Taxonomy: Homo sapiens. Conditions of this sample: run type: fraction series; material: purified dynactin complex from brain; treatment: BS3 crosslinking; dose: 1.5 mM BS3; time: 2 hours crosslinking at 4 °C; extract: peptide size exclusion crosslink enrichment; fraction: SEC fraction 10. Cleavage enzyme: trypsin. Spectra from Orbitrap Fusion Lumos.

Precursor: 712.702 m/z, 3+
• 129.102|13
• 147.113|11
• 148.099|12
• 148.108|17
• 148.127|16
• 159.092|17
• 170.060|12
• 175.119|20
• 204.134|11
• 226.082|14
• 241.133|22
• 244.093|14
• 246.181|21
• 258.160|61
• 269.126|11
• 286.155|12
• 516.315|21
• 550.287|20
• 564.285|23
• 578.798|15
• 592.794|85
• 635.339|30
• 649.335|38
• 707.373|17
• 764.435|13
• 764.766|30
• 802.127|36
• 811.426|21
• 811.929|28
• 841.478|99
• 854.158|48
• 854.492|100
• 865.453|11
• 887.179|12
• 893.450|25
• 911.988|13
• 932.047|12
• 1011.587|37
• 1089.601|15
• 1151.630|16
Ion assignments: {"y1": 147.113, "y2": 246.181, "y10": 1151.630, "y14 2+": 811.426, "b2": 244.093, "y1-H2O": 129.102, "b2-H2O": 226.082, "y14 2+ isotope": 811.929}
Best match: ENASIFVHSPHALMLQDVK
Conf.: 0.90
Elemental formula: C95H150N26O28S; Theoretical neutral mass: 2135.0834 Da; Bonds covered: 5 of 18; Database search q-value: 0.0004; Protein's organism: Homo sapiens; Observed mass: 2135.084 Da; Order not shown by the fragments: E1-N2, A3-I5, F6-S9, P10-D17
Further peaks fit a co-eluting peptide: IRGTSYQSPHGIPIDLLDR, 3+, precursor 713.38. Ions: y1 175.119, y4 516.315, y7 841.478, b8 893.450, y9 1011.587